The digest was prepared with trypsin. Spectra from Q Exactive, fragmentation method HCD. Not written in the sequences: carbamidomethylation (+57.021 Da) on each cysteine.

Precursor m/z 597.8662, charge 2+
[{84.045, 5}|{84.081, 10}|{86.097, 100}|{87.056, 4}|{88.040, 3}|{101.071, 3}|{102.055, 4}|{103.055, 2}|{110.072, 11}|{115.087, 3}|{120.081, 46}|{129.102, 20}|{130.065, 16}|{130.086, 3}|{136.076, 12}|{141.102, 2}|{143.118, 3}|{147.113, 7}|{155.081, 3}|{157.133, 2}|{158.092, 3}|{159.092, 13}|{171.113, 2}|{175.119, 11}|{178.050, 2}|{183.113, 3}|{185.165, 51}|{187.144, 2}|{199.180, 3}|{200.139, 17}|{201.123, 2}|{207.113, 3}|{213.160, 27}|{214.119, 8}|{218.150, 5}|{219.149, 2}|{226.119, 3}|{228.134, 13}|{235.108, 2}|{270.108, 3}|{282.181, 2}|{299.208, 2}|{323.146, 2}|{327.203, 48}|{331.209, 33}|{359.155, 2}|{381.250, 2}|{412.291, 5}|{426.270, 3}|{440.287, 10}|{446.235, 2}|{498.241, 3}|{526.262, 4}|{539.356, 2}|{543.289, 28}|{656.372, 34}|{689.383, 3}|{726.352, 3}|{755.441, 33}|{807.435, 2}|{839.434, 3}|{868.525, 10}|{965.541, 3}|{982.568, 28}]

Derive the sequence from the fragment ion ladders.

The precursor ion (m/z 597.8662, charge 2+) has a neutral mass of 1193.718 Da.

Series: y; read from: C-terminus; start: water plus a proton (19.018):
y1 175.119: +156.101 = R
y 331.209: +156.090 = a gap that may be R, or G + V (this step gives no order)
y 446.235: +115.026 = D
y 543.289: +97.054 = P
y 656.372: +113.083 = L/I
y 755.441: +99.069 = V
y 868.525: +113.084 = L/I
y 982.568: +114.043 = N
Last y ion to whole peptide (MH+): 212.16 = a gap that may be L/I + V (this step gives no order)

Stepping through the b ions from the N-terminus, beginning from a proton (1.007):
b2 213.160: +212.153 = a gap that may be L/I + V (this step gives no order)
b3 327.203: +114.043 = N
b4 440.287: +113.084 = L/I
b5 539.356: +99.069 = V

Sequence with mass gaps: {212.153}NLVLPD{156.090}R. Leu and Ile weigh the same, so both are written L.

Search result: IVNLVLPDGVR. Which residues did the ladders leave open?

212.153 Da is IV, whose residues add up to 212.152.
156.090 Da is GV, whose residues add up to 156.090.
Total: 1193.713 Da calculated, 1193.718 Da from the precursor.

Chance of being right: 99%
Annotation: y1 175.119 | y3 331.209 | y4 446.235 | y5 543.289 | y6 656.372 | y7 755.441 | y8 868.525 | y9 982.568 | b2 213.160 | b3 327.203 | b4 440.287 | b5 539.356 | y1-NH3 158.092 | y5-NH3 526.262 | y9-NH3 965.541 | a2 185.165 | a3 299.208 | a4 412.291 | int(NL-CO) 200.139 | int(VN) 214.119 | int(NL) 228.134 | int(PDG) 270.108 | int(VNLV) 426.270 | imm(L/I) 86.097 | imm(N) 87.056 | imm(D) 88.040